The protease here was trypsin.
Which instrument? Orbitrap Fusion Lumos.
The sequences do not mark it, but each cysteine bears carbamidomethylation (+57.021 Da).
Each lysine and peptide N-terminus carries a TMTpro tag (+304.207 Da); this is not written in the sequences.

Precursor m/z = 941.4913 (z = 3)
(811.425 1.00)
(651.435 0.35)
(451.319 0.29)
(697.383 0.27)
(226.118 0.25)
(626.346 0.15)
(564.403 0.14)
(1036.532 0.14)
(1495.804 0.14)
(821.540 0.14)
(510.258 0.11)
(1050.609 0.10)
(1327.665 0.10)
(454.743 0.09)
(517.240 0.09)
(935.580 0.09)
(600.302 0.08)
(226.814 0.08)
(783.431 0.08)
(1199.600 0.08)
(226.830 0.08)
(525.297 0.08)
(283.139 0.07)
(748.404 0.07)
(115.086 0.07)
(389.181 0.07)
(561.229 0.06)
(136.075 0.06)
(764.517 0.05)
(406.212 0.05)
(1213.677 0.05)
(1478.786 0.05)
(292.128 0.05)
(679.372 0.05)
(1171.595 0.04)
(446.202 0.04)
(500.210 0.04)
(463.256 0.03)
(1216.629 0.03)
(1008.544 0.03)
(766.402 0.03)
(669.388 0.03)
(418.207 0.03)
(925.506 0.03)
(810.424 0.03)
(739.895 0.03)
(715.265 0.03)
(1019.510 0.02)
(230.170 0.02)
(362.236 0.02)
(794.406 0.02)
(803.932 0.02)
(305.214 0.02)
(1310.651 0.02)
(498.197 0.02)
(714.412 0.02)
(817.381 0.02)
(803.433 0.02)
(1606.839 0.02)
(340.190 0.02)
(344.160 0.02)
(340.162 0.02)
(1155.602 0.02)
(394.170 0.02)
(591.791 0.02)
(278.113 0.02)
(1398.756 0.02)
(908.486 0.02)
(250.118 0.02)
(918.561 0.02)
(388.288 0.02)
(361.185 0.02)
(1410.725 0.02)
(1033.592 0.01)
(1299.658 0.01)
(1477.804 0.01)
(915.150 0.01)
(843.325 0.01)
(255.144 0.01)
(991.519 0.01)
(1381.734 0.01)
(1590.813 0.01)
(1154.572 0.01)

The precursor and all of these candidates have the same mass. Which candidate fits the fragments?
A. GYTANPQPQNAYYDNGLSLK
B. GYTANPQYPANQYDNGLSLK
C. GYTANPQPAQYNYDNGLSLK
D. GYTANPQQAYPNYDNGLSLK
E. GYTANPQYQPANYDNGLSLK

Choose E, GYTANPQYQPANYDNGLSLK. For the b and y ions, the match counts are 15 for A, 16 for B, 15 for C, 16 for D and 20 for E.

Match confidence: 99%
Peak assignments: y1 451.319; y2 564.403; y3 651.435; y4 764.517; y5 821.540; y6 935.580; y7 1050.609; y8 1213.677; y10 1398.756; y11 1495.804; y11^2 748.404; b1 362.236; b2 525.297; b3 626.346; b4 697.383; b5 811.425; b6 908.486; b7 1036.532; b8 1199.600; b9 1327.665; y6-NH3 918.561; y7-NH3 1033.592; y10-NH3 1381.734; y11-H2O 1477.804; y11-NH3 1478.786; y11-NH3^2 739.895; y12-NH3 1606.839; y12-H2O^2 803.433; b4-H2O 679.372; b5-NH3 794.406; b7-NH3 1019.510; a4 669.388; a5 783.431; a7 1008.544; a9 1299.658; PQ internal 226.118; NY-CO internal 250.118; NY internal 278.113; ANP internal 283.139; QY internal 292.128; NPQ internal 340.162; PQY internal 389.181; PANY internal 446.202; PQYQ internal 517.240; PANYD internal 561.229; immonium Y 136.075; cleaved tag 305.214; y12-H2O^2 isotope 803.932